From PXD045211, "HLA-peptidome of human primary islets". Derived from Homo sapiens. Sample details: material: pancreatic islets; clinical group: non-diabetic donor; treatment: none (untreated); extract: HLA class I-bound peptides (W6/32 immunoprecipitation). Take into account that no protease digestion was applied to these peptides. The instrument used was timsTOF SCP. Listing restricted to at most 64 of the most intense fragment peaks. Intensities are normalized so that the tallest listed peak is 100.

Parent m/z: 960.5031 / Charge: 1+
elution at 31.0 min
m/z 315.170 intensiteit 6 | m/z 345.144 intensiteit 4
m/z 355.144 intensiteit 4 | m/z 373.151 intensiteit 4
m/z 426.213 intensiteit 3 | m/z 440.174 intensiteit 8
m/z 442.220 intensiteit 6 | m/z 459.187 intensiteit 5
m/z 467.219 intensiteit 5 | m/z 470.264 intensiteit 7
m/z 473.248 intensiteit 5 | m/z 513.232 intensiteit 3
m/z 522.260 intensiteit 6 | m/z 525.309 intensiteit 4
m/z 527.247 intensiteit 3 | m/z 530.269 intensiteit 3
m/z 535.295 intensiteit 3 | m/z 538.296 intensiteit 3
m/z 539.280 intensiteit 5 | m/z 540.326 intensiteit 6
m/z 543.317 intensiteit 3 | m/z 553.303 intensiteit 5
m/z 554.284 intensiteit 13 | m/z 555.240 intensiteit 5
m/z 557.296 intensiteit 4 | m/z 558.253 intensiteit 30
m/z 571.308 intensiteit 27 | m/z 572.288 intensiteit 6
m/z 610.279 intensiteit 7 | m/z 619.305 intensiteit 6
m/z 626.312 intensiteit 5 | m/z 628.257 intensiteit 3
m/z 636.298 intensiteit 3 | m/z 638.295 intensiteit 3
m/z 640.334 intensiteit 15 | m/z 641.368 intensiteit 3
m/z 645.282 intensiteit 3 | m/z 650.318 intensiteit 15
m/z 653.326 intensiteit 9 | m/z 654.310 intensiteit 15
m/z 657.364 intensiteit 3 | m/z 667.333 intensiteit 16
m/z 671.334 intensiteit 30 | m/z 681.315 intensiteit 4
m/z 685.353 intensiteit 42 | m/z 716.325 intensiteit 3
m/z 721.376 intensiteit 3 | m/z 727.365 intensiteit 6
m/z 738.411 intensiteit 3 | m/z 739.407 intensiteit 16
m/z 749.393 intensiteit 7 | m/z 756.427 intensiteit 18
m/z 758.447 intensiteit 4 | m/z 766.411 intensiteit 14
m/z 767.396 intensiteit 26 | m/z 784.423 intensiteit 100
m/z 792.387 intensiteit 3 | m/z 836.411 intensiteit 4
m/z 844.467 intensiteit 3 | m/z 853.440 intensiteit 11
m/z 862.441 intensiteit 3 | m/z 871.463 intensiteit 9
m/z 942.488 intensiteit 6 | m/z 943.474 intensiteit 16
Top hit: ILDQTNVSA
Confidence in the match: 0.99
Could also be: none
Modifications: none; Formula: C40H69N11O16; Monoisotopic mass: 959.4924 Da; Share of listed intensity explained: 55%; Cleavages seen: 6 of 8; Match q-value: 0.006; Organism: Homo sapiens; Observed mass: 959.496 Da; Order taken from the database: I1-D3
Peaks accounted for:
619.305 y6
470.264 b4
571.308 b5
685.353 b6
784.423 b7
871.463 b8
716.325 y7-H2O
553.303 b5-H2O
554.284 b5-NH3
667.333 b6-H2O
766.411 b7-H2O
767.396 b7-NH3
853.440 b8-H2O
543.317 a5
657.364 a6
756.427 a7
942.488 precursor-H2O
943.474 precursor-NH3
315.170 TNV internal
345.144 DQT internal
459.187 DQTN internal